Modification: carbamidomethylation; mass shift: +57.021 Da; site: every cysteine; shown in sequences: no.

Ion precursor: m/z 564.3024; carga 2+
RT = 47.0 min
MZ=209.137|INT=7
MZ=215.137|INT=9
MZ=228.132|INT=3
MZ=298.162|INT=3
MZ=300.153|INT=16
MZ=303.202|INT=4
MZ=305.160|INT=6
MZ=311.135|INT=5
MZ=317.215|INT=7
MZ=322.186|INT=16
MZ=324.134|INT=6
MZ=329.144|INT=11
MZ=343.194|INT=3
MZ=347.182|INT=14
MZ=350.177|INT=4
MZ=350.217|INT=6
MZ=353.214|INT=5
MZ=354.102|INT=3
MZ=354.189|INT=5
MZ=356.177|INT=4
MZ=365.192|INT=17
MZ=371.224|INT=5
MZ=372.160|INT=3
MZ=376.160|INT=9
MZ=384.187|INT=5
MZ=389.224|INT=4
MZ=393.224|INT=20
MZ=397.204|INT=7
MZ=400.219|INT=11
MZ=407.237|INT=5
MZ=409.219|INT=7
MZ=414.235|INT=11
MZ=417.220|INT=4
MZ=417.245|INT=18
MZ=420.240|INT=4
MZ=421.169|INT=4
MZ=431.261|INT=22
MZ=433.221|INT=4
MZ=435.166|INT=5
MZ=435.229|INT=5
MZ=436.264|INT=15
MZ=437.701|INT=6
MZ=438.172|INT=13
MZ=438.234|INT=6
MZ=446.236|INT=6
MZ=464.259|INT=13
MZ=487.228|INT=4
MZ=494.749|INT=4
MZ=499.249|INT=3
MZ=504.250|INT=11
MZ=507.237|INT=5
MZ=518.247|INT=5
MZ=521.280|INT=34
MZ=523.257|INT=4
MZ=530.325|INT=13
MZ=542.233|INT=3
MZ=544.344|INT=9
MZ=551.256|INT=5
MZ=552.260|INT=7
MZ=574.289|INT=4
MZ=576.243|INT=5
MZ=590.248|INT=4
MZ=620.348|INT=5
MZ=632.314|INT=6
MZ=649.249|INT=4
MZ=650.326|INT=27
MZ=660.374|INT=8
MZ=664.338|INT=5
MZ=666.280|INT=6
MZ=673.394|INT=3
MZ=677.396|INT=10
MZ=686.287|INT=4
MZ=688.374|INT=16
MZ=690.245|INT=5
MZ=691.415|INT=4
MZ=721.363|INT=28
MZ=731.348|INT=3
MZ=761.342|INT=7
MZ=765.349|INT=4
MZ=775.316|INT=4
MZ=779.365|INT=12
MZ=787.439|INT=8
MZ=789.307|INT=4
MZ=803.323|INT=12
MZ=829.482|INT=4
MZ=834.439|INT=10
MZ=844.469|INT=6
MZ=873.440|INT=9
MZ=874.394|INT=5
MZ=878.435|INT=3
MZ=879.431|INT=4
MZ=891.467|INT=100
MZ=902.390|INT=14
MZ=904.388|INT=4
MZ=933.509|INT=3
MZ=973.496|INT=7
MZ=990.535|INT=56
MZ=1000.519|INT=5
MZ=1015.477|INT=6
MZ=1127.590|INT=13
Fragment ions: y2+ +FR (322.19) | y3+ +A (393.22) | y4+ +Q (521.28) | y5+ +E (650.33) | y6+ +A (721.36) | y7+ +L (834.44) | y8+ +G (891.47) | y8++ (446.24) | y9+ +V (990.54) | b4+ (407.24) | y2-NH3+ (305.16) | y4-NH3+ (504.25) | y5-H2O+ (632.31) | y7-NH3++ (409.22) | y9-NH3+ (973.50) | b4-H2O+ (389.22) | a2+ (209.14) | prec+ (1127.59) | int(AEQ-H2O) (311.14) | int(AEQ) (329.14)
Possible sequences:
#1 HVGLAEQAFR, high, 99%
Chemical formula: C50H78N16O14 | Theoretical neutral mass: 1126.5883 Da | Mass error: +1.7 ppm | Cleavages seen: 8 of 9 | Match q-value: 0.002 | Residues whose order the peaks leave open: F9-R10

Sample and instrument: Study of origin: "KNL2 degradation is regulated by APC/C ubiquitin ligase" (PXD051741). organism=Arabidopsis thaliana. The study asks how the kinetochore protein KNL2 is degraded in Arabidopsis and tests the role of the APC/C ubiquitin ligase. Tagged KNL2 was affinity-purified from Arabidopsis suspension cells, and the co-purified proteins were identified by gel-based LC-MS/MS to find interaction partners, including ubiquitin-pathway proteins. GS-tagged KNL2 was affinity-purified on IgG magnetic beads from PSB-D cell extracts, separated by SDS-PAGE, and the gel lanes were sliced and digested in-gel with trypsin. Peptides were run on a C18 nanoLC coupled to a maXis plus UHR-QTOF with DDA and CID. Sample conditions: extract: IgG bead affinity purification, in-gel tryptic digest. Digestion was done with trypsin. Spectrometer: maXis.